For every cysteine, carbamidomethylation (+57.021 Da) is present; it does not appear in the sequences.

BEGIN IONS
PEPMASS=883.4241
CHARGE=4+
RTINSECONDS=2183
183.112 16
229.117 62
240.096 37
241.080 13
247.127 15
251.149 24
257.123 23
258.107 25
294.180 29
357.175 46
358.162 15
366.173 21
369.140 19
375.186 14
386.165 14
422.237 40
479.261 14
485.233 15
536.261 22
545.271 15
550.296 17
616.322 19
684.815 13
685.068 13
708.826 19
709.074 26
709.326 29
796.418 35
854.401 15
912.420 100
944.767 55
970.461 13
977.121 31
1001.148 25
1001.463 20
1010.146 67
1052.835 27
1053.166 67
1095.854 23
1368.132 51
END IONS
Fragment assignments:
y2-H2O	229.117
int(QE-H2O)	240.096
y2	247.127
b2	251.149
int(QQ)	257.123
int(QE)	258.107
int(PPV)	294.180
y3-H2O	357.175
y3-NH3	358.162
b3	366.173
y3	375.186
int(QQE)	386.165
int(PPVQ)	422.237
b4	479.261
y4-H2O	485.233
b10-H2O^2	536.261
b10^2	545.271
int(PPVQQ)	550.296
b5	616.322
y7	796.418
b25^3	912.420
b26^3	944.767
b9-H2O	970.461
b27^3	977.121
b28^3	1010.146
b29^3	1052.835
b29^3 isotope	1053.166
b25^2	1368.132
Potential peptides:
1. LHDLHGDSITVGADGEKVDRPDDYEPPVQQEV (0.90)
Modifications: none; Calculated mass: 3529.6597 Da; Intensity explained: 80%; Protein's organism: Caenorhabditis elegans; Residues whose order the peaks leave open: L1-H2, G6-T10, V11-E25, E31-V32

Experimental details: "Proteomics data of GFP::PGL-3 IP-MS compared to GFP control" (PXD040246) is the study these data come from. The analysed material came from Caenorhabditis elegans. Recorded for this sample: material: embryos; treatment: heat stress (26 °C); extract: GFP-Trap immunoprecipitation. The digestion used trypsin. Mass spectrometer Orbitrap Exploris 480, fragmentation HCD.